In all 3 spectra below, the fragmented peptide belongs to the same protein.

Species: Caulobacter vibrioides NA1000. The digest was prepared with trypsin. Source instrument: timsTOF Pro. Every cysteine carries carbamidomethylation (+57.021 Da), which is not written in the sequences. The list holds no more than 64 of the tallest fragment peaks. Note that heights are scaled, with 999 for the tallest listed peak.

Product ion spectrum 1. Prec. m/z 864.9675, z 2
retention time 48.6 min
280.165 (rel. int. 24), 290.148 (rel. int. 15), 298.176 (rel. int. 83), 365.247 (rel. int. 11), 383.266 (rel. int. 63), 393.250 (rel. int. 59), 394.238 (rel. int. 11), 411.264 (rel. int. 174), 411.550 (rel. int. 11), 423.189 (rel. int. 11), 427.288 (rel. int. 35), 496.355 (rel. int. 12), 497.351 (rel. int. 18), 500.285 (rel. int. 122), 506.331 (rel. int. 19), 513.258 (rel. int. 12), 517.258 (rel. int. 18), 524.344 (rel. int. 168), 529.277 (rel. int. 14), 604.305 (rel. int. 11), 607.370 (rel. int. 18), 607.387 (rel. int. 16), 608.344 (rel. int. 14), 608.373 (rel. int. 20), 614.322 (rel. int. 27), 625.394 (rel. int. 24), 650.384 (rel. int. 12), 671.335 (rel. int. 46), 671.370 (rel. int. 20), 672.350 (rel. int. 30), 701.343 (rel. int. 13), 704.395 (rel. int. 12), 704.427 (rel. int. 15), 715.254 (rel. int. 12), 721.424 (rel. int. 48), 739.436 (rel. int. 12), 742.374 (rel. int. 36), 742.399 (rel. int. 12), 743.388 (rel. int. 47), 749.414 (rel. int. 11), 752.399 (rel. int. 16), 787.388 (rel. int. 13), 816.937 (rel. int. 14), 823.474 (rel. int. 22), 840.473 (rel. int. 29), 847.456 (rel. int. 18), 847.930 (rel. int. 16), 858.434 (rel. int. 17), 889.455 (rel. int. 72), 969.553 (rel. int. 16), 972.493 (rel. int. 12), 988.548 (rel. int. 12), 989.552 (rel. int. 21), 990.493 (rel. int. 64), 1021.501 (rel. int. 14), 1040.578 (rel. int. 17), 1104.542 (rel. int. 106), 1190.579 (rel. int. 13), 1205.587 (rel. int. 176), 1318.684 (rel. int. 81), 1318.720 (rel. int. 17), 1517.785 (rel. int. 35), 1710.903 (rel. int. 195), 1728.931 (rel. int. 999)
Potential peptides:
1. PLSIITNTFAGNPLDR: confident, 99%
What each peak is: 280.165 (b3-18) | 290.148 (y2) | 298.176 (b3) | 383.266 (a4) | 393.250 (b4-18) | 411.264 (b4) | 427.288 (int. LSII) | 500.285 (y4) | 506.331 (b5-18) | 524.344 (b5) | 607.387 (b6-18) | 614.322 (y5) | 625.394 (b6) | 671.335 (y6) | 721.424 (b7-18) | 739.436 (b7) | 742.374 (y7) | 840.473 (b8) | 889.455 (y8) | 969.553 (b9-18) | 972.493 (y9-18) | 990.493 (y9) | 1040.578 (b10-18) | 1104.542 (y10) | 1205.587 (y11) | 1318.684 (y12) | 1728.931 (precursor)

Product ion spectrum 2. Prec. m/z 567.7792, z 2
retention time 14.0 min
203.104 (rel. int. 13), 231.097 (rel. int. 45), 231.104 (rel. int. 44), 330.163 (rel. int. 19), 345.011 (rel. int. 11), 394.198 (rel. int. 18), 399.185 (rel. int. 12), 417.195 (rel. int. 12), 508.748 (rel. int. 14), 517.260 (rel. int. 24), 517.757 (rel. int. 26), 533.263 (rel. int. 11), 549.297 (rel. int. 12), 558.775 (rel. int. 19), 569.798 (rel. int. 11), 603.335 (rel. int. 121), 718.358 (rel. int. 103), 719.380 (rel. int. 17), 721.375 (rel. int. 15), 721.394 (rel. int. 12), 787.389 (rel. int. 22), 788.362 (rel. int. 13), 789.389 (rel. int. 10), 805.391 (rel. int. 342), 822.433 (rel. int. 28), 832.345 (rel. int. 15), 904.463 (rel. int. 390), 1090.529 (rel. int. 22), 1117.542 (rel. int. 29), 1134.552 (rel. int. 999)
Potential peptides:
1. TEVSDGGWKR: confident, 99%
What each peak is: 203.104 (a2) | 231.097 (b2) | 330.163 (b3) | 394.198 (y7-18^2+) | 399.185 (b4-18) | 417.195 (b4) | 508.748 (y9-17^2+) | 517.260 (y9^2+) | 517.757 (y9^2+ M+1) | 558.775 (precursor-18^2+) | 603.335 (y5) | 718.358 (y6) | 787.389 (y7-18) | 788.362 (y7-17) | 805.391 (y7) | 832.345 (b8) | 904.463 (y8) | 1134.552 (precursor)

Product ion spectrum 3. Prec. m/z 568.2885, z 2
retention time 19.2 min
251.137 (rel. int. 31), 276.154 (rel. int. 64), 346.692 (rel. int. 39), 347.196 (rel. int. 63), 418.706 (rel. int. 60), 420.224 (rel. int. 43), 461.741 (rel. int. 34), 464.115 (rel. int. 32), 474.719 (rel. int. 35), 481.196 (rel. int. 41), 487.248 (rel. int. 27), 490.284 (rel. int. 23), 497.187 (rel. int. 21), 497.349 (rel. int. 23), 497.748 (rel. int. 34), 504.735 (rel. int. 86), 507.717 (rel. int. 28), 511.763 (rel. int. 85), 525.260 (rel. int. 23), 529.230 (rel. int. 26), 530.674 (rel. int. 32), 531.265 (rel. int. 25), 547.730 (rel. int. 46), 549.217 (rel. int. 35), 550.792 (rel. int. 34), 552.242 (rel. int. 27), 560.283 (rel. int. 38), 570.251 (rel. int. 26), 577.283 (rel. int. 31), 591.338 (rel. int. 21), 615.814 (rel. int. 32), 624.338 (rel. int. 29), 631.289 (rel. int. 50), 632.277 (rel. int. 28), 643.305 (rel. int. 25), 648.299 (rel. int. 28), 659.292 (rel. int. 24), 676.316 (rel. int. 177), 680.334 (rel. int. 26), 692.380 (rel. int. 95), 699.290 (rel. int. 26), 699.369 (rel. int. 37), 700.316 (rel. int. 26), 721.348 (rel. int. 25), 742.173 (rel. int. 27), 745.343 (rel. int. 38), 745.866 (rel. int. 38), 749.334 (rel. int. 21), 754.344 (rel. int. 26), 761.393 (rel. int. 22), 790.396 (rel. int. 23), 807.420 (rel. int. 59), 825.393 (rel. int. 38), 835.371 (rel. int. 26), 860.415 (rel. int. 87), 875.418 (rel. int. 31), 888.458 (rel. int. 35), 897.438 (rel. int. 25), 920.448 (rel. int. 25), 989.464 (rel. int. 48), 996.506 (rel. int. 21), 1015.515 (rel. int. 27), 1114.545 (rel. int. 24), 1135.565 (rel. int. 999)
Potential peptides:
1. RGDEAFLAEK: confident, 99%
What each peak is: 276.154 (y2) | 347.196 (y3) | 529.230 (b5) | 659.292 (b6-17) | 676.316 (b6) | 790.396 (y7-17) | 807.420 (y7) | 860.415 (b8) | 989.464 (b9) | 1135.565 (precursor)

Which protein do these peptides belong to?
NAD(+) diphosphatase (CCNA_00267, A0A0H3C5J2).

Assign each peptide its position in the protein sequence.
PLSIITNTFAGNPLDR (2-17), RGDEAFLAEK (22-31), TEVSDGGWKR (156-165).

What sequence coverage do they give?
They cover 12% of the protein, 36 of its 313 residues.